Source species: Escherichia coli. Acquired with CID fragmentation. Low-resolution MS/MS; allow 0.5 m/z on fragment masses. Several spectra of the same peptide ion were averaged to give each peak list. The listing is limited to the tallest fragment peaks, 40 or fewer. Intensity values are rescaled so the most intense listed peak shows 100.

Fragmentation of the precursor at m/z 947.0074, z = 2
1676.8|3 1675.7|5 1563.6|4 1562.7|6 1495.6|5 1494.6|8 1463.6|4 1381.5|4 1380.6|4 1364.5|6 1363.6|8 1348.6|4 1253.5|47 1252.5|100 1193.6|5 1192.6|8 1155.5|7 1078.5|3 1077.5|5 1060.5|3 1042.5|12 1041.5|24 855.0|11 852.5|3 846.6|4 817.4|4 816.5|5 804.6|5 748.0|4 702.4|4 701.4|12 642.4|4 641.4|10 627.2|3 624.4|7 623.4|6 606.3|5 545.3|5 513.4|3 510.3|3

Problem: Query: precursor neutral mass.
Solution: 1892.000 Da, calculated as (m/z − 1.00728) × 2.

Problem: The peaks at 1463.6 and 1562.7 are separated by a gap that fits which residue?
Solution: The gap is 99.1, which matches valine (V), residue mass 99.1.

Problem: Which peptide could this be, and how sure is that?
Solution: AITLNQPNPQDGVDVLAK (prob. 99%)

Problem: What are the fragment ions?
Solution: 545.3 -> y5 | 701.4 -> y7 | 816.5 -> y8 | 1041.5 -> y10 | 1155.5 -> y11 | 1252.5 -> y12 | 1380.6 -> y13 | 1494.6 -> y14 | 748.0 -> y14^2+ | 804.6 -> y15^2+ | 855.0 -> y16^2+ | 641.4 -> b6 | 852.5 -> b8 | 1077.5 -> b10 | 1192.6 -> b11 | 1348.6 -> b13 | 1463.6 -> b14 | 1562.7 -> b15 | 1675.7 -> b16 | 1363.6 -> y13-17 | 623.4 -> b6-18 | 624.4 -> b6-17 | 1060.5 -> b10-17 | 642.4 -> b6 M+1 | 702.4 -> y7 M+1 | 1042.5 -> y10 M+1 | 1078.5 -> b10 M+1 | 1193.6 -> b11 M+1 | 1253.5 -> y12 M+1 | 1364.5 -> y13-17 M+1 | 1495.6 -> y14 M+1 | 1563.6 -> b15 M+1 | 1676.8 -> b16 M+1